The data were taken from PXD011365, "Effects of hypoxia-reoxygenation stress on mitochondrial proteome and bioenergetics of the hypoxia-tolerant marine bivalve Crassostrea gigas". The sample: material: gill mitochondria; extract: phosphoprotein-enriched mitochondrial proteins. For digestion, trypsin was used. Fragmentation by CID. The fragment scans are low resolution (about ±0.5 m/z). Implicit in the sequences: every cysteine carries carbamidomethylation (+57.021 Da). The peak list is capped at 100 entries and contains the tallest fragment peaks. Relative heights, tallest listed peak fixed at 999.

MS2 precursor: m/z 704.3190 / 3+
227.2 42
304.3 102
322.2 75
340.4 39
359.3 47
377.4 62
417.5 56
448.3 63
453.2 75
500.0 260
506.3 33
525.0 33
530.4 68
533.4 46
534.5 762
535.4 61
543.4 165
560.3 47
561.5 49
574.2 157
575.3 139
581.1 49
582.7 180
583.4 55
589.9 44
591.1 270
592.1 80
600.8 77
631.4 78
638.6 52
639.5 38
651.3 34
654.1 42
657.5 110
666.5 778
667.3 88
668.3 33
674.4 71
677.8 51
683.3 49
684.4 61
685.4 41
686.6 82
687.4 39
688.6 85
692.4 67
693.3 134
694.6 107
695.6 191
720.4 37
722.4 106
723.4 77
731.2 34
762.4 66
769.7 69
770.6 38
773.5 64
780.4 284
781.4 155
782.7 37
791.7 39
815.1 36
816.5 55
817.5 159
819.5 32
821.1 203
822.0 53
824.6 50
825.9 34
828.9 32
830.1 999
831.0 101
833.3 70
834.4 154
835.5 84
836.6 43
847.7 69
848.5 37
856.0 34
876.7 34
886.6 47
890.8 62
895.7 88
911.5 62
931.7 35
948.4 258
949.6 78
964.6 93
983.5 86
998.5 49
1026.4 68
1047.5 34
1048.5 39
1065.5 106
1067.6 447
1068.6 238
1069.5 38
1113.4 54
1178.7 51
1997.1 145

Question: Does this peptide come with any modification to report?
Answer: No, there is none to report.

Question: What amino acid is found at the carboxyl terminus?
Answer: Arginine [R].

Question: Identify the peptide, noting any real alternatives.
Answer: ASYMPTEMDSPQNEILER
Conf.: firm

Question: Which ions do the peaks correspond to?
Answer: 304.3 y2 | 322.2 b3 | 453.2 b4 | 500.0 y8^2 | 530.4 y4 | 534.5 y9-H2O^2 | 543.4 y9^2 | 600.8 y10^2 | 651.3 b6 | 657.5 y11-H2O^2 | 666.5 y11^2 | 762.4 b7-H2O | 773.5 y6 | 780.4 b7 | 821.1 y14-H2O^2 | 830.1 y14^2 | 895.7 y15^2 or b16-H2O^2 | 911.5 b8 | 998.5 y8 | 1026.4 b9 | 1113.4 b10